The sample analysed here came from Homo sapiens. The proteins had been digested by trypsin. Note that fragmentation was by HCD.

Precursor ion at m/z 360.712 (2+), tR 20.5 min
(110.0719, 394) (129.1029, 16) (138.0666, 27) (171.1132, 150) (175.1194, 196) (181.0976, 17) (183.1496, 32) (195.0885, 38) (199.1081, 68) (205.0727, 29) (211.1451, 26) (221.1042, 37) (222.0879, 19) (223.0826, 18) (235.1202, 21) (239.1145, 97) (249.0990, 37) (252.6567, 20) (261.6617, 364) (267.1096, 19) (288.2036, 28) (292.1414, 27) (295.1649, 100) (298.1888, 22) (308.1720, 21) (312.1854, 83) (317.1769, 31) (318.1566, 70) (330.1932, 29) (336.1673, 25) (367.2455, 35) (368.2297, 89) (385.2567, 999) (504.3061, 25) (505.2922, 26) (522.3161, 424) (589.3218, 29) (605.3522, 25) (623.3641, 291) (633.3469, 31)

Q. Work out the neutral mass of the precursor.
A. 719.409 Da = 2 × (m/z − 1.00728).

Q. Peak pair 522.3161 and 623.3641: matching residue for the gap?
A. A difference of 101.0480 is observed; it matches threonine (T), residue mass 101.0477.

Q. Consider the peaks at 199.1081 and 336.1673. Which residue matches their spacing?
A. gap=137.0592; residue=histidine (H); residue mass=137.0589

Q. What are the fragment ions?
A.
175.1194,y1
288.2036,y2
385.2567,y3
522.3161,y4
261.6617,y4^2
623.3641,y5
312.1854,y5^2
199.1081,b2
336.1673,b3
367.2455,y3-H2O
368.2297,y3-NH3
504.3061,y4-H2O
505.2922,y4-NH3
605.3522,y5-H2O
181.0976,b2-H2O
318.1566,b3-H2O
171.1132,a2
308.1720,a3
183.1496,int PI-CO
211.1451,int PI
221.1042,int TH-H2O
235.1202,int HP
239.1145,int TH
110.0719,immonium H

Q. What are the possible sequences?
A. PTHPIR (confidence 0.95)

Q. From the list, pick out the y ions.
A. y1, y2, y3, y4 and y5.